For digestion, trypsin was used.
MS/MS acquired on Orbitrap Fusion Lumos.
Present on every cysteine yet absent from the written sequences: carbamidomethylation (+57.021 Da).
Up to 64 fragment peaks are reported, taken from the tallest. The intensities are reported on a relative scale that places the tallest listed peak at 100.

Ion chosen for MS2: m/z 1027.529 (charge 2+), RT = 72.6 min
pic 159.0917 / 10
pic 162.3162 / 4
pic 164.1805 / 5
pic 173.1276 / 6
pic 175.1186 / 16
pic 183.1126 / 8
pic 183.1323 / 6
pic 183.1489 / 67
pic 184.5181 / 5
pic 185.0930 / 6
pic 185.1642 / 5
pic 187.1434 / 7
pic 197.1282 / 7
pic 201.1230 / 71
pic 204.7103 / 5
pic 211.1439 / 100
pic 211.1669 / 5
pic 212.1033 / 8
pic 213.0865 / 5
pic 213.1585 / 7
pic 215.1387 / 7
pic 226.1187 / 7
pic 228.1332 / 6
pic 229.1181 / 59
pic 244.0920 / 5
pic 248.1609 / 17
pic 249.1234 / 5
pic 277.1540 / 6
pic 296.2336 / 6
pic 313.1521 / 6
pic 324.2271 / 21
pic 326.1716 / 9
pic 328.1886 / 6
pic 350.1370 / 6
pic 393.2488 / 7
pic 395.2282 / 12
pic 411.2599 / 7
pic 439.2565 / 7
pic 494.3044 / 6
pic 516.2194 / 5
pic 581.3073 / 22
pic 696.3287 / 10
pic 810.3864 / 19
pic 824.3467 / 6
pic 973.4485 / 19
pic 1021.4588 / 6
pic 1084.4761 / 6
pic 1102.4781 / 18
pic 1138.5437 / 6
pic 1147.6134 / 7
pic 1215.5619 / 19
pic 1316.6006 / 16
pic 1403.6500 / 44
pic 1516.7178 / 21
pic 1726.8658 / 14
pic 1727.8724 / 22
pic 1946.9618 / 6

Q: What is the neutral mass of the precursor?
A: That works out to 2053.043 Da: (m/z − 1.00728) × 2.

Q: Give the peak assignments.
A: 248.1609: y2+ | 395.2282: y3+ | 581.3073: y4+ | 696.3287: y5+ | 810.3864: y6+ | 973.4485: y7+ | 1102.4781: y8+ | 1215.5619: y9+ | 1316.6006: y10+ | 1403.6500: y11+ | 1516.7178: y12+ | 1726.8658: y14+ | 229.1181: b2+ | 328.1886: b3+ | 1084.4761: y8-H2O+ | 201.1230: a2+ | 183.1489: PL-CO internal | 185.1642: LV-CO internal | 187.1434: TL-CO internal | 197.1282: VP internal | 211.1439: PL internal | 213.1585: LV internal | 215.1387: TL internal | 249.1234: FT internal | 324.2271: PLI internal | 411.2599: PLIS internal | 159.0917: imm. W | 1727.8724: y14+ M+1

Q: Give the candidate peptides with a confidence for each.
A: {"DLVPLISTLEYNDWFTK": "almost certain"}